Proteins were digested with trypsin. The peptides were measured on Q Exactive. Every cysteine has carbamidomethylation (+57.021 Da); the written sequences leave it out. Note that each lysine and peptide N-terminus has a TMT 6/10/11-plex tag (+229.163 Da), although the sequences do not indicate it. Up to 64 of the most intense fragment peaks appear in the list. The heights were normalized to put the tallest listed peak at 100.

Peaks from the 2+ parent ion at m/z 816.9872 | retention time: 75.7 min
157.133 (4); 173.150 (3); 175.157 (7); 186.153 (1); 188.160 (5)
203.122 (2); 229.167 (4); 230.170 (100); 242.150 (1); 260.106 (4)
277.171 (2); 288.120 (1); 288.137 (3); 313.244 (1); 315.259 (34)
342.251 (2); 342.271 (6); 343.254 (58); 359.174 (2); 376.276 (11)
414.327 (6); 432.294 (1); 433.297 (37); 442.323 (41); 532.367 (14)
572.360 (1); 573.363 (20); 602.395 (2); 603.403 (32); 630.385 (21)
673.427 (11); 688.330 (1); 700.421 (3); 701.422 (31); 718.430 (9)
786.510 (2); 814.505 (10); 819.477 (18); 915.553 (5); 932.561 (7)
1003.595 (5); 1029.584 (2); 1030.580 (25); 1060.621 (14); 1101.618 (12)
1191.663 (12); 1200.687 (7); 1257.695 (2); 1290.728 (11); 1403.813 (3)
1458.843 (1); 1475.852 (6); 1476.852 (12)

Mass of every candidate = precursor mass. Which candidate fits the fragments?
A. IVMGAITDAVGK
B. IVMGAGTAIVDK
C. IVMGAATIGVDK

A, i.e. IVMGAITDAVGK.

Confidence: almost certain, 99%
Peak identities: 230.170 = whole tag; 242.150 = GAI internal; 260.106 = MGA internal; 288.120 = TDA internal; 288.137 = VMG internal; 315.259 = a1; 343.254 = b1; 359.174 = VMGA internal; 376.276 = y1; 414.327 = a2; 433.297 = y2; 442.323 = b2; 532.367 = y3; 573.363 = b3; 603.403 = y4; 630.385 = b4; 673.427 = a5; 700.421 = y5-H2O; 701.422 = b5; 718.430 = y5; 786.510 = a6; 814.505 = b6; 819.477 = y6; 915.553 = b7; 932.561 = y7; 1003.595 = y8; 1030.580 = b8; 1060.621 = y9; 1101.618 = b9; 1191.663 = y10; 1200.687 = b10; 1290.728 = y11